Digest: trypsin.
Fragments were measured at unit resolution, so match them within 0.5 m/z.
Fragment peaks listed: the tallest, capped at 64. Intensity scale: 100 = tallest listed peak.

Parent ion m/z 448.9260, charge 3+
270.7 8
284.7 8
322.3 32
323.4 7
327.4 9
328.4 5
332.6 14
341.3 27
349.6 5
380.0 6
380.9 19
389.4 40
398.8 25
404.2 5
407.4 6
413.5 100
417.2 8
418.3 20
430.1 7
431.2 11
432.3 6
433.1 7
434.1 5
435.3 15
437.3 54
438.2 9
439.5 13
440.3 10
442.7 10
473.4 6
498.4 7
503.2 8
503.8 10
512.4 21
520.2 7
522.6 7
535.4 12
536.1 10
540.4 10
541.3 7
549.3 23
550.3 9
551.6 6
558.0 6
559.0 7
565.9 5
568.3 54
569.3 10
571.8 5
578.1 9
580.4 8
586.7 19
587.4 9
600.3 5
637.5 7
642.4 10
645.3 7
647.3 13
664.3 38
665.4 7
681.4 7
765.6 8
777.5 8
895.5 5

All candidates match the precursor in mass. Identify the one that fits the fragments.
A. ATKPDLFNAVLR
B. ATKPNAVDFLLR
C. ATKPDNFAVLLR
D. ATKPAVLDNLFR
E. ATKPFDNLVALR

Answer: D, ATKPAVLDNLFR.

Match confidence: confident, 99%
Fragment annotation:
y2: 322.3
y3: 435.3
y4: 549.3
y5: 664.3
y6: 777.5
y6++: 389.4
y10++: 586.7
y11++: 637.5
b6: 568.3
b6++: 284.7
b7: 681.4
b7++: 341.3
b8++: 398.8
b10++: 512.4
y3-H2O: 417.2
y3-NH3: 418.3
y5-NH3: 647.3
y4 M+1: 550.3
b6 M+1: 569.3
y5 M+1: 665.4